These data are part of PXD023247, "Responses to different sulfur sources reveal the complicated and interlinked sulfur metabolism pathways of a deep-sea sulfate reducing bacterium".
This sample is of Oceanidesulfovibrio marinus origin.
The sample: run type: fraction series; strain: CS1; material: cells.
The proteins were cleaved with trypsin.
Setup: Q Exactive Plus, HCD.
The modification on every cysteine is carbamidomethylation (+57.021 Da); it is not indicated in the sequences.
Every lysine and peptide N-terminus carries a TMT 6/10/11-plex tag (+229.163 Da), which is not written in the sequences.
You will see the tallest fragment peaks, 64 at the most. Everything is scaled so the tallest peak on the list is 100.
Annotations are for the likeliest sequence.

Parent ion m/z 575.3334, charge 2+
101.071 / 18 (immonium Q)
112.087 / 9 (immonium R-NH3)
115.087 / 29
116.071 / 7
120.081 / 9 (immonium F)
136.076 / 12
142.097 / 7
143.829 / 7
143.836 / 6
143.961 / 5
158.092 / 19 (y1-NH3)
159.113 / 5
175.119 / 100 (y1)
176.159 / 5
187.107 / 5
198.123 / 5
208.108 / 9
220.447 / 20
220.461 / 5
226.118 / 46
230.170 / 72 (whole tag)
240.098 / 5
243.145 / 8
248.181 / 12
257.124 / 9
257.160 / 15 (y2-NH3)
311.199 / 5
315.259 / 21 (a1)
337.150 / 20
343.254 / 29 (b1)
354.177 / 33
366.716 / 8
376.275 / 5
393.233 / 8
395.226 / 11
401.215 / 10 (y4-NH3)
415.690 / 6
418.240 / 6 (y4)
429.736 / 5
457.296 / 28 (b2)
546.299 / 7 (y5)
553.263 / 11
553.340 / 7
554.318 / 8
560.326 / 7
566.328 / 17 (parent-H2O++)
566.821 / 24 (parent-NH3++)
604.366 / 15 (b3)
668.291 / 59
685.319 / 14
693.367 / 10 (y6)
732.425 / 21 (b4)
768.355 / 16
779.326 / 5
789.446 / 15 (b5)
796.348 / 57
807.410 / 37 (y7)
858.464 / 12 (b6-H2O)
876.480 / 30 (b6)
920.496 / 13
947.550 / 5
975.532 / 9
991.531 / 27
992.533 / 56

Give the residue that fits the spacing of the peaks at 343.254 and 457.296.
The spacing comes out at 114.042. That corresponds to asparagine (N), residue mass 114.043.

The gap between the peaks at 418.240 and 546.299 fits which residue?
The gap comes to 128.059. The residue that fits is glutamine (Q), residue mass 128.059.

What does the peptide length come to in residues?
Residues: 8.

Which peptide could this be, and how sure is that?
LNFQGSVR, 99%

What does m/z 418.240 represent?
Ion y4 is the peak at m/z 418.240: the last 4 residues (GSVR), charge 1+.